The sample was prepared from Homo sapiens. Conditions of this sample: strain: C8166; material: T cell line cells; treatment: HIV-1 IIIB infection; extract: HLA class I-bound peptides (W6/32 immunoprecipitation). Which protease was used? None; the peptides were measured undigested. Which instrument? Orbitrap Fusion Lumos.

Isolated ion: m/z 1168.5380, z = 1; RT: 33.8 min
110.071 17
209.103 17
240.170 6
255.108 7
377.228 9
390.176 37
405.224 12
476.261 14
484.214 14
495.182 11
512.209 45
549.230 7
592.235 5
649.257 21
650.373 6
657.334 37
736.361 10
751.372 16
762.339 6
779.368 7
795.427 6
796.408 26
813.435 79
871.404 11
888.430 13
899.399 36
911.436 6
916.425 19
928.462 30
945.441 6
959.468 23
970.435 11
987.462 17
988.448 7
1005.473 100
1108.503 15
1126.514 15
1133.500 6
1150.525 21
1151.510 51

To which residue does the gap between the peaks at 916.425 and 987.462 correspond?
For a gap of 71.037, the match is alanine (A), with residue mass 71.037.

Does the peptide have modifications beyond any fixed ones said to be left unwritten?
Yes, it has cyclisation to pyroglutamate on the N-terminus.

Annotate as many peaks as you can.
813.435 y7; 1151.510 parent-NH3; 512.209 b4; 657.334 y6; 390.176 y3; 899.399 b8-NH3; 928.462 y8; 796.408 y7-NH3; 959.468 a9; 1150.525 parent-H2O; 649.257 b6-NH3; 916.425 b8; 987.462 b9; 209.103 HA internal; 110.071 H immonium; 751.372 a7; 484.214 a4; 476.261 PGLHA internal; 888.430 a8; 405.224 PGLH internal; 970.435 b9-NH3; 779.368 b7; 911.436 y8-NH3; 762.339 b7-NH3; 592.235 b5-NH3

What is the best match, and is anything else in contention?
(-17.03)-QEDRPGLHAY - 99%

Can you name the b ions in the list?
b4, b7, b8 and b9.

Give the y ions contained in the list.
y3, y6, y7 and y8.

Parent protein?
Lymphocyte-specific protein 1 (LSP1, P33241), residues 116 to 125.